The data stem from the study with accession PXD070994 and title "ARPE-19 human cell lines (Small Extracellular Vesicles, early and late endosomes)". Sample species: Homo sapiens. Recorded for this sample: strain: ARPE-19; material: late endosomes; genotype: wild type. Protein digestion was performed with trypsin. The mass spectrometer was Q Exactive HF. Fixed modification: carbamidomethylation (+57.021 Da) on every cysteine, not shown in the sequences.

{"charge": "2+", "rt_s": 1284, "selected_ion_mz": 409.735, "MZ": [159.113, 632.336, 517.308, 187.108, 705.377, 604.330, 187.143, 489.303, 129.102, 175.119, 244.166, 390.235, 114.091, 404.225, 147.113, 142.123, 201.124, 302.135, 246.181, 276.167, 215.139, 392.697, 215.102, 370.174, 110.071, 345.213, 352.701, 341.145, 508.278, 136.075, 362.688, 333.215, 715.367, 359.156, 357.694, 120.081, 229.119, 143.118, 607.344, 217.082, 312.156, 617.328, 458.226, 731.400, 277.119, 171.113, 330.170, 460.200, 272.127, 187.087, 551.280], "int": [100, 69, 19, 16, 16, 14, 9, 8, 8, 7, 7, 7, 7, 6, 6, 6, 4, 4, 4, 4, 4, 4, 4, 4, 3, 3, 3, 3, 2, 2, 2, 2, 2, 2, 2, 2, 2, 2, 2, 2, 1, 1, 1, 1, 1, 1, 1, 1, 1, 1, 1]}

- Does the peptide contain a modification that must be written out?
  Modifications to report: none.

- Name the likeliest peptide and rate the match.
  LTDVGSVK
Confidence: secure
Lower-ranked matches: nothing close

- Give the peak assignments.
    129.102 y1-H2O
  147.113 y1
  187.108 y4-NH3++
  187.143 a2
  215.139 b2
  246.181 y2
  312.156 b3-H2O
  330.170 b3
  333.215 y3
  359.156 int. DVGS
  390.235 y4
  489.303 y5
  604.330 y6
  705.377 y7
Likely also present: SVDLQTR, charge 2, m/z 409.72; its peaks: y1 175.119, y2 276.167, b3 302.135, y3 404.225, y4 517.308, y5 632.336, y6 731.400